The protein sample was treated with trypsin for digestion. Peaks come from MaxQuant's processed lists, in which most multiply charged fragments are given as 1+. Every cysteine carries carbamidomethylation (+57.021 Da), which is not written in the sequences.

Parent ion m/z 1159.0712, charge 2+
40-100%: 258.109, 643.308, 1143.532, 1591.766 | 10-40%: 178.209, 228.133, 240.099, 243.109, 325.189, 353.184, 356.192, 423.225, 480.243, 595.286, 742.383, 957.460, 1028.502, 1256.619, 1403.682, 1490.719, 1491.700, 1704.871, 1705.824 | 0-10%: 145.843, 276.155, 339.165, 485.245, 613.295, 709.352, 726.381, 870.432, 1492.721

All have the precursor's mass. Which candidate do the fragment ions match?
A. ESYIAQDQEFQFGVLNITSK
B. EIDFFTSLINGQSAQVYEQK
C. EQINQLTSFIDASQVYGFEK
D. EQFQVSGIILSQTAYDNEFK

The answer is C. Match counts for b and y ions: 0 for A, 0 for B, 18 for C and 2 for D.

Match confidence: 99%
Labelled peaks: 276.155 [y2], 423.225 [y3], 480.243 [y4], 643.308 [y5], 742.383 [y6], 870.432 [y7], 957.460 [y8], 1028.502 [y9], 1143.532 [y10], 1256.619 [y11], 1403.682 [y12], 1490.719 [y13], 1591.766 [y14], 1704.871 [y15], 258.109 [b2], 485.245 [b4], 613.295 [b5], 726.381 [b6], 240.099 [b2-H2O], 353.184 [b3-H2O], 595.286 [b5-H2O], 709.352 [b6-NH3], 228.133 [internal IN], 243.109 [internal NQ], 356.192 [internal QIN]